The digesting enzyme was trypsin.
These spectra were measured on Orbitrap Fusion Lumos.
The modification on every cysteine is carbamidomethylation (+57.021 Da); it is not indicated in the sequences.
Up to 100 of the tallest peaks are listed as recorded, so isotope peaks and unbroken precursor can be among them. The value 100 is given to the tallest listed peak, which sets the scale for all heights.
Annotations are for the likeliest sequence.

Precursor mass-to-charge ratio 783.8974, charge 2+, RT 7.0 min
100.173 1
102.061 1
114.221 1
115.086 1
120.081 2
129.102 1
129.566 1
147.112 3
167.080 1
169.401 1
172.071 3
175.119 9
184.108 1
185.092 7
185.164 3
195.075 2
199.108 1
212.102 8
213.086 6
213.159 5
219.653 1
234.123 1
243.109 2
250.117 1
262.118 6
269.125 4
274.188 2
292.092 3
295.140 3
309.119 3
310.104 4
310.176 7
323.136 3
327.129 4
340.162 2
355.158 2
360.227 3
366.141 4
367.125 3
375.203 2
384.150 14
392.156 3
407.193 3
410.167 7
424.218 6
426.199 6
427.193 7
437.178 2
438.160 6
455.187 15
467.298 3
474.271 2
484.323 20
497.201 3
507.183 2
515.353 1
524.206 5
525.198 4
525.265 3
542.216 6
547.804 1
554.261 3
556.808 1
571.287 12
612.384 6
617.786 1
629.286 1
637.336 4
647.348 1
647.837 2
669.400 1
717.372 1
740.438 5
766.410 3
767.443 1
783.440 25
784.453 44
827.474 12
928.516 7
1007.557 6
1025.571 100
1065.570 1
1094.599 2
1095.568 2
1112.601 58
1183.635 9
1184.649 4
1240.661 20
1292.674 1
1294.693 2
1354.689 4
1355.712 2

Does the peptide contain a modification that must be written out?
Nope.

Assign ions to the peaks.
y1 at 175.119, y2 at 274.188, y4 at 484.323, y5 at 612.384, y6 at 740.438, y7 at 827.474, y8 at 928.516, y9 at 1025.571, y10 at 1112.601, y10^2 at 556.808, y11 at 1183.635, y12 at 1240.661, b2 at 213.086, b3 at 327.129, b4 at 384.150, b5 at 455.187, b6 at 542.216, y4-NH3 at 467.298, y9-H2O at 1007.557, y10-H2O at 1094.599, y10-NH3 at 1095.568, y10-H2O^2 at 547.804, y14-H2O^2 at 717.372, b2-H2O at 195.075, b3-H2O at 309.119, b3-NH3 at 310.104, b4-H2O at 366.141, b4-NH3 at 367.125, b5-H2O at 437.178, b5-NH3 at 438.160, b6-H2O at 524.206, b6-NH3 at 525.198, a2 at 185.092, a5 at 427.193, internal-NG at 172.071, internal-PN-CO at 184.108, internal-LV-CO at 185.164, internal-PT at 199.108, internal-PN at 212.102, internal-LV at 213.159, internal-NGA at 243.109, internal-PNG at 269.125, internal-PNGA at 340.162

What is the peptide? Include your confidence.
- DPNGASPTSQQPLVR, 99%

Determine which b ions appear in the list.
b2, b3, b4, b5 and b6.

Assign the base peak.
That's y9 at m/z 1025.571, in other words the last 9 residues (PTSQQPLVR), charge 1+.

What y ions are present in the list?
y1, y2, y4, y5, y6, y7, y8, y9, y10, y11 and y12.

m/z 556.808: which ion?
m/z 556.808: y10^2, the last 10 residues (SPTSQQPLVR), charge 2+.